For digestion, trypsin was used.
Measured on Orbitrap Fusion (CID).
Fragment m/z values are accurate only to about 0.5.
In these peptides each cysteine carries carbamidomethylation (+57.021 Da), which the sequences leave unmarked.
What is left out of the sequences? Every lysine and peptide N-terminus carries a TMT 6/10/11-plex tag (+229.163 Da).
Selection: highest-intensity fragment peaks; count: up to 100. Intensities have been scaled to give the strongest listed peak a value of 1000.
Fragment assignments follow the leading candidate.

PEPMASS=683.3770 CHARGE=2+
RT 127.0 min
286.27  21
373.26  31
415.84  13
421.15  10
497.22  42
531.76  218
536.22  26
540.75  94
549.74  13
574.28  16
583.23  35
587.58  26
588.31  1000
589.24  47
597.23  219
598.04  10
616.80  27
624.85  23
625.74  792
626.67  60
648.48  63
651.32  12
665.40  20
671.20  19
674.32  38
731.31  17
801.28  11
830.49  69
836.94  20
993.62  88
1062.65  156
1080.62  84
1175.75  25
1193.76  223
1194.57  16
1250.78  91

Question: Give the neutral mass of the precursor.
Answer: With 1.00728 as the proton mass, (m/z − 1.00728) × 2 = 1364.739 Da.

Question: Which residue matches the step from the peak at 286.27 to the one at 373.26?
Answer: The step is 86.99; serine (S) has residue mass 87.03 and matches it.

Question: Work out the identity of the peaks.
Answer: 286.27 -> y3+, 373.26 -> y4+, 536.22 -> y5+, 830.49 -> b6+, 993.62 -> b7+, 1080.62 -> b8+, 1193.76 -> b9+, 1250.78 -> b10+, 1062.65 -> b8-H2O+, 1175.75 -> b9-H2O+, 588.31 -> a4+, 674.32 -> prec-H2O++, 1194.57 -> b9+ isotope

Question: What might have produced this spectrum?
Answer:
#1 ALTTDVYSIGP | 99%

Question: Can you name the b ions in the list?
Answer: b6, b7, b8, b9 and b10.

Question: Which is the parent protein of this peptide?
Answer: Coatomer subunit delta (CopD) (PAPYR_2527, A0ABQ8UPI1), residues 280 to 290.

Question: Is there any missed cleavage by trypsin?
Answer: Missed sites: 0.